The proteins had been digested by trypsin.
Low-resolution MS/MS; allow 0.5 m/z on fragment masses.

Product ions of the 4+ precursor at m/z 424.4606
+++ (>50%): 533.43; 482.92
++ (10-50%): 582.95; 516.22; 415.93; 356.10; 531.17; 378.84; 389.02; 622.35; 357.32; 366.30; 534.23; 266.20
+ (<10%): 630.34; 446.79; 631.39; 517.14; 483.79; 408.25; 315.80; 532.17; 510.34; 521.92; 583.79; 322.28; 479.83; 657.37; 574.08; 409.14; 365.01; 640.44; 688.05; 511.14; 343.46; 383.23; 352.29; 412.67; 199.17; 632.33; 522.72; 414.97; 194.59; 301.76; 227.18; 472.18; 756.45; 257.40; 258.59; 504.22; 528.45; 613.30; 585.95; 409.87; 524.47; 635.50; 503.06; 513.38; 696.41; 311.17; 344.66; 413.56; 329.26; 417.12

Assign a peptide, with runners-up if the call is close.
MGNIDVTFEEHFKK (confidence 99%)

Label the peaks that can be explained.
533.43 is y8(2+) | 482.92 is y7(2+) | 582.95 is y9(2+) | 415.93 is b4 | 356.10 is y8(3+) | 531.17 is b5 | 389.02 is y9(3+) | 366.30 is b7(2+) | 266.20 is b5(2+) | 630.34 is b6 | 532.17 is b5 13C | 640.44 is y10(2+) | 417.12 is b4 13C